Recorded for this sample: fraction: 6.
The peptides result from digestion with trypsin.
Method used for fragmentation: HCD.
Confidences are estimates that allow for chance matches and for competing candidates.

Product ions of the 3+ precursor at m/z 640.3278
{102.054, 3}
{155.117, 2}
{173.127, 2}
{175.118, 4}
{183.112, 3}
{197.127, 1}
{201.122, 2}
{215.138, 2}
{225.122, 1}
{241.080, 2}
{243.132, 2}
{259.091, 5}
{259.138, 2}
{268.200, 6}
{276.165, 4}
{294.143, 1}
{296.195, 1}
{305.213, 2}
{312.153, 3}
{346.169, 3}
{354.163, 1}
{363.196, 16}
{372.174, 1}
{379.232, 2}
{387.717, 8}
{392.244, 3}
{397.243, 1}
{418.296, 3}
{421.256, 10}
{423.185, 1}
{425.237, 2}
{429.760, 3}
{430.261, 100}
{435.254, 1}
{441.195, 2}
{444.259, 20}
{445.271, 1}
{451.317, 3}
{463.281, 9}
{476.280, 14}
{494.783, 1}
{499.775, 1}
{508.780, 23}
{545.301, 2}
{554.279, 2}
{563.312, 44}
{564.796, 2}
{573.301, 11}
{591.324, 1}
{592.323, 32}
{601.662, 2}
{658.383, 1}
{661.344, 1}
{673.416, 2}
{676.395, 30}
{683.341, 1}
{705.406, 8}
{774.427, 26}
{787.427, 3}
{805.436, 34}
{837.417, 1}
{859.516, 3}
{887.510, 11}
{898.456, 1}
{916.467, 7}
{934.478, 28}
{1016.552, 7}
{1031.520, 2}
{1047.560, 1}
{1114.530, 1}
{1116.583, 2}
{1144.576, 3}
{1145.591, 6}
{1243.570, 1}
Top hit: (+304.21)-SAELS(+79.97)LEELSISTR
ID confidence: very high, 99%
Theoretical neutral mass: 1917.9621 Da
Intensity explained: 59%
Bonds covered: 13 of 13
Neutral mass: 1917.962 Da
Order taken from the database: none
Fragment ions: y1 175.118; y2 276.165; y3 363.196; y4 476.280; y5 563.312; y6 676.395; y7 805.436; y8 934.478; y9 1047.560; b1 392.244; b2 463.281; b3 592.323; b4 705.406; b7 1114.530; b8 1243.570; y2-NH3 259.138; y3-NH3 346.169; y5-H2O 545.301; y6-H2O 658.383; y7-H2O 787.427; y8-H2O 916.467; y10-H3PO4 1116.583; b2-H2O 445.271; b5-H3PO4 774.427; b6-H3PO4 887.510; b7-H3PO4 1016.552; b8-H3PO4 1145.591; int(LS-CO) 173.127; int(LS-H2O) 183.112; int(LS) 201.122; int(EL-CO) 215.138; int(EL-H2O) 225.122; int(EE-H2O) 241.080; int(EL) 243.132; int(EE) 259.091; int(LEE-H2O) 354.163; int(LEE) 372.174; imm. E 102.054; whole tag 305.213